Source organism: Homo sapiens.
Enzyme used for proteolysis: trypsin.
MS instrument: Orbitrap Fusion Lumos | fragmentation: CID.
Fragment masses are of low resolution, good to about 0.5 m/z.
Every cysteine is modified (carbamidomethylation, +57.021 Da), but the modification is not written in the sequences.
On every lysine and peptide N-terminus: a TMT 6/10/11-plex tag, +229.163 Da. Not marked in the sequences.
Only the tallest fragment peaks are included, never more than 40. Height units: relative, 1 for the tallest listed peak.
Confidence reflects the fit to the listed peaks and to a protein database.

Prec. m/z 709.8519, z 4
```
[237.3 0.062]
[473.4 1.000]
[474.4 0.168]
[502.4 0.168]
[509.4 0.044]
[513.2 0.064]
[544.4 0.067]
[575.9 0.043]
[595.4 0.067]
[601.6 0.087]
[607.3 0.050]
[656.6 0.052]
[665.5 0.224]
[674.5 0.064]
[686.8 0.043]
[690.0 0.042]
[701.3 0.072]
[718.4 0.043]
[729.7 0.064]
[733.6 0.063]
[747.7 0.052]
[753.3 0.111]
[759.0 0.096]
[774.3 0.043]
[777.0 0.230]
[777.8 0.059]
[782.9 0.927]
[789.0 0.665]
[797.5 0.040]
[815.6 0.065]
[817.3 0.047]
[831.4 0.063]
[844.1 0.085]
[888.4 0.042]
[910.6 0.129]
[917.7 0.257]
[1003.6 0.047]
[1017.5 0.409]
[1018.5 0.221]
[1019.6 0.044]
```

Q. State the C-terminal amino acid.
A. K = lysine.

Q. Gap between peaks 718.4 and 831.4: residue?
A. It works out to 113.0, which fits leucine or isoleucine (L/I) (residue mass 113.1).

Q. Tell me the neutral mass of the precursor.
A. Computed: 2835.378 Da. Method: (m/z − 1.00728) × 4.

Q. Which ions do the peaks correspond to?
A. 473.4 -> y2 +PK | 237.3 -> y2++ | 544.4 -> y3 +A | 502.4 -> y7++ | 575.9 -> y8++ +F | 690.0 -> y11++ +NGG | 733.6 -> y12++ +S | 797.5 -> y13++ +Q | 910.6 -> y15++ +PE | 718.4 -> b4 | 831.4 -> b5 +L | 888.4 -> b6 +G | 1017.5 -> b7 +E | 815.6 -> b13++ | 844.1 -> b14++ +G | 917.7 -> b15++ +F | 474.4 -> y2 13C | 1018.5 -> b7 13C

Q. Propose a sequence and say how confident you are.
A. EPFDLGEPEQSNGGFPCTTAPK 99%

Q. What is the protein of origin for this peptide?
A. Endophilin-A2 (SH3GL1, Q99961), residues 261 to 282.

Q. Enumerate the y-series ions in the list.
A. y2, y3, y7, y8, y11, y12, y13 and y15.

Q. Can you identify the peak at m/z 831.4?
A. m/z 831.4 corresponds to b5, i.e. the first 5 residues (EPFDL), charge 1+.